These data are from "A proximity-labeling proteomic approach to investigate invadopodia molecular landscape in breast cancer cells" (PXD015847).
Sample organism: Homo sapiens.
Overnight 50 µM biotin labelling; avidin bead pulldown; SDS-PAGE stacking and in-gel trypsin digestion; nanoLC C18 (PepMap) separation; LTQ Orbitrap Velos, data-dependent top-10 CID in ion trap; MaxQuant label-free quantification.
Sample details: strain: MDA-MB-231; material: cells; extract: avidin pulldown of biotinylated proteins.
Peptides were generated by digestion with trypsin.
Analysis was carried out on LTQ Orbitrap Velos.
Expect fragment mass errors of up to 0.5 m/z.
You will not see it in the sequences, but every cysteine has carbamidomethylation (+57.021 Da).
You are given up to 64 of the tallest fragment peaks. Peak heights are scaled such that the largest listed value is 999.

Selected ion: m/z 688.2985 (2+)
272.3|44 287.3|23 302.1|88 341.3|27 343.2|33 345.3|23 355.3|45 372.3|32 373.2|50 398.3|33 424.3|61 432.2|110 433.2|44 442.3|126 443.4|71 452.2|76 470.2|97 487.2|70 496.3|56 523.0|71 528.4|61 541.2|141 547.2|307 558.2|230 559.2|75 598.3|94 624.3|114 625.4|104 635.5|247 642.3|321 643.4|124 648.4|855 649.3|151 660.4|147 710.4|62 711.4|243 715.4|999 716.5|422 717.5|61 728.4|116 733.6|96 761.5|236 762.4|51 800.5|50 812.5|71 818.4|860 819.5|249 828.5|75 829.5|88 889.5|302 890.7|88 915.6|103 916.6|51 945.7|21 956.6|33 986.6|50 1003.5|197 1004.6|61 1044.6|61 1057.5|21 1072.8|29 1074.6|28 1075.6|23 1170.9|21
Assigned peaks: y2 272.3 | b3 302.1 | a4 345.3 | b4-H2O 355.3 | b4 373.2 | y3 432.2 | y3 13C 433.2 | b5-NH3 470.2 | b5 487.2 | b6-NH3 541.2 | y4 547.2 | b6 558.2 | b6 13C 559.2 | b7-NH3 598.3 | y5 648.4 | y5 13C 649.3 | b8-H2O 710.4 | b8-NH3 711.4 | b8 728.4 | y6 761.5 | y6 13C 762.4 | b9-NH3 812.5 | y7 818.4 | y7 13C 819.5 | b9 829.5 | y8 889.5 | y8 13C 890.7 | y9-NH3 986.6 | y9 1003.5 | y9 13C 1004.6 | y10-NH3 1057.5 | y10 1074.6 | y10 13C 1075.6
Suggested sequence: DADANAGLTS[Formyl]CPR [probable, 90%]
Modified residues: formylation on S10; Calculated monoisotopic mass: 1374.5834 Da; Mass error: -0.7 ppm; Intensity explained: 58%; Cleavages seen: 9 of 12; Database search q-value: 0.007; Protein: SH3 and PX domain-containing protein 2A (SH3PXD2A, Q5TCZ1); Precursor neutral mass: 1374.582 Da; Residues whose order the peaks leave open: D1-D3, P12-R13